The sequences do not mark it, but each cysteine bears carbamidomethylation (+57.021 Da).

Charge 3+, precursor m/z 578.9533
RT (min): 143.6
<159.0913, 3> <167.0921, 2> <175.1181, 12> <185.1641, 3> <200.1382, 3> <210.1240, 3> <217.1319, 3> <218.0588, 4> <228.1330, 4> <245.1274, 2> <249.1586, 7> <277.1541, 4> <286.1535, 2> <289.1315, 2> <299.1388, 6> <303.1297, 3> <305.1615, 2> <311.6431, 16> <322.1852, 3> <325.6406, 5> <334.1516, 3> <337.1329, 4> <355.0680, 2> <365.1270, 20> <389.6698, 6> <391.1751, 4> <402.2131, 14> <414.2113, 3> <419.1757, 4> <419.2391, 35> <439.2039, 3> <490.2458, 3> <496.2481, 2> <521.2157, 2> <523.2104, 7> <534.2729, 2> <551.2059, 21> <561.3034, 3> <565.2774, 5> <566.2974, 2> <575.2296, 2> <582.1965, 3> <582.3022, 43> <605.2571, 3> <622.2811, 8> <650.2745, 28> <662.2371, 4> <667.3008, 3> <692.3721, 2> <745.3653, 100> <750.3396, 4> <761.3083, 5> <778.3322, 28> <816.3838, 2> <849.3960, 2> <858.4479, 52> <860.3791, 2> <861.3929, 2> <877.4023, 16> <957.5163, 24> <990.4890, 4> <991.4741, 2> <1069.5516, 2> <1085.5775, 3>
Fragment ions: y1 at 175.1181, y2 at 322.1852, y3 at 419.2391, y3^2 at 210.1240, y4 at 582.3022, y5 at 745.3653, y6 at 858.4479, y7 at 957.5163, y8 at 1085.5775, b2 at 218.0588, b3 at 365.1270, b4 at 551.2059, b5 at 650.2745, b6 at 778.3322, b7 at 877.4023, b8 at 990.4890, y2-17 at 305.1615, y3-17 at 402.2131, y4-17 at 565.2774, b6-17 at 761.3083, b7-17 at 860.3791, a3 at 337.1329, a4 at 523.2104, a5 at 622.2811, a6 at 750.3396, int. VQ-28 at 200.1382, int. PF-28 at 217.1319, int. VQ at 228.1330, int. PF at 245.1274, int. LY-28 at 249.1586, int. LY at 277.1541, int. WV at 286.1535, int. FW at 334.1516, int. GFW at 391.1751, int. WVQ at 414.2113, int. GFWV at 490.2458, imm. W at 159.0913
Ranked matches:
#1 CGFWVQVLYYPFR 99%
Molecular formula: C86H115N19O18S
Calculated mass: 1733.8388 Da
Explained intensity: 85%
Precursor neutral mass: 1733.838 Da
Order taken from the database: C1-G2

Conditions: Taxon: Arabidopsis thaliana. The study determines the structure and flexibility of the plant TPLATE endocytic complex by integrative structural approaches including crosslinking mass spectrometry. Protease: trypsin.